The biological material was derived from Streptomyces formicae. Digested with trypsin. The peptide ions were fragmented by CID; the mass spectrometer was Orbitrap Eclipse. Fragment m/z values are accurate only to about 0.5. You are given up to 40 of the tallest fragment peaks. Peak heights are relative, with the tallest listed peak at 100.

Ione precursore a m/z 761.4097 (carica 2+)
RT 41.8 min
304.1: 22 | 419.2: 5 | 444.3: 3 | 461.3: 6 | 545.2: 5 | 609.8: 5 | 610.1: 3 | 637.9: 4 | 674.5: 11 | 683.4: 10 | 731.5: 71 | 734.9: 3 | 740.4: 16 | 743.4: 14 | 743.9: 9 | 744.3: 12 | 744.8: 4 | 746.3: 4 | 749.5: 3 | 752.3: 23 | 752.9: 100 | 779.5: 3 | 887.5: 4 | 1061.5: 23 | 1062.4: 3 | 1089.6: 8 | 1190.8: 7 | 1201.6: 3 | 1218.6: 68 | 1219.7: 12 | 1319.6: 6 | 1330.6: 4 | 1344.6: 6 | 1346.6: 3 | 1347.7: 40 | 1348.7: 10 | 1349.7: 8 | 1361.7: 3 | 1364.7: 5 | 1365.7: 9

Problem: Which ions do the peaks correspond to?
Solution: {"304.1": "y2", "1061.5": "y9", "461.3": "b1", "887.5": "b5", "444.3": "b5++", "1089.6": "b7", "1218.6": "b8", "1347.7": "b9", "674.5": "b9++", "746.3": "y6-NH3", "1201.6": "b8-NH3", "1330.6": "b9-NH3", "731.5": "a4", "1319.6": "a9", "752.3": "precursor-H2O++", "1062.4": "y9 13C", "1219.7": "b8 13C", "1348.7": "b9 13C"}

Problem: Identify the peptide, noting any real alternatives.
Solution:
- [TMTpro]-RGQIQAMEER (confident, 99%)

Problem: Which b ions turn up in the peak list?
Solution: b1, b5, b7, b8 and b9.

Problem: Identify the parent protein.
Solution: Elongation factor G (fusA, A0ABY3WDV1), residues 642 to 651.

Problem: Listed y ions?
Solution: y2 and y9.

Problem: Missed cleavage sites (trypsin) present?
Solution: n = 1; after R1.